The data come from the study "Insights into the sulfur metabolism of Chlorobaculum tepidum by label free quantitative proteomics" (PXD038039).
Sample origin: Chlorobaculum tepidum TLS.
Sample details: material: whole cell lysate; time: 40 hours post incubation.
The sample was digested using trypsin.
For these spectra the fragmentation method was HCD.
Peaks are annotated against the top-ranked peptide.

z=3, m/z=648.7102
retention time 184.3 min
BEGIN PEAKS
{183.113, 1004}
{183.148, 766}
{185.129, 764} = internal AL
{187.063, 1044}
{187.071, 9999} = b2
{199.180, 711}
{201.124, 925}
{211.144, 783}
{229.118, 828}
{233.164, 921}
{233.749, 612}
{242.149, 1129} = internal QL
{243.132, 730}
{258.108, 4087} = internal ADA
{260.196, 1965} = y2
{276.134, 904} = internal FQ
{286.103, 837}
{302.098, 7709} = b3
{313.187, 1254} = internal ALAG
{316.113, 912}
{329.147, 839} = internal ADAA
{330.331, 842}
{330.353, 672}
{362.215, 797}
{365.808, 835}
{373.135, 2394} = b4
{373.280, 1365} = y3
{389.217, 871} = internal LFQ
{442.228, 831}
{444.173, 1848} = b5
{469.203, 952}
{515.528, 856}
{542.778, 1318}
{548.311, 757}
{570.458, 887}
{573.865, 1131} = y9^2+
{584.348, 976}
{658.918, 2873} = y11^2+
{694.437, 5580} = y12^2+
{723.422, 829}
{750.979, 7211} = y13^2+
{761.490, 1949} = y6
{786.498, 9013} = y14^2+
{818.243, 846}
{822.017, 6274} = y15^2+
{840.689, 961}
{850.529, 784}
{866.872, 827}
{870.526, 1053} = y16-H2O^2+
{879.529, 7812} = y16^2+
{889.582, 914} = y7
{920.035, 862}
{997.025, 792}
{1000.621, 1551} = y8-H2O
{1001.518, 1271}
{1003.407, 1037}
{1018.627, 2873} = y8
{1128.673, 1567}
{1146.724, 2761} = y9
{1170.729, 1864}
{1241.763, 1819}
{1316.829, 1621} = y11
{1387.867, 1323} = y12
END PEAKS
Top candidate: DADAALAGLKEKLFQLLK (confidence 99%)
Modifications: none
Molecular formula: C89H150N22O26
Theoretical neutral mass: 1943.1092 Da
Intensity explained: 73%
Bond coverage: 12 of 17
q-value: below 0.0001
From protein: Probable chaperone protein ClpB 1 (clpB1, Q8KG79)
Residues: 309-326
Observed mass: 1943.109 Da
Stretches of unproven order: D1-A2, G8-L9, L13-Q15, L17-K18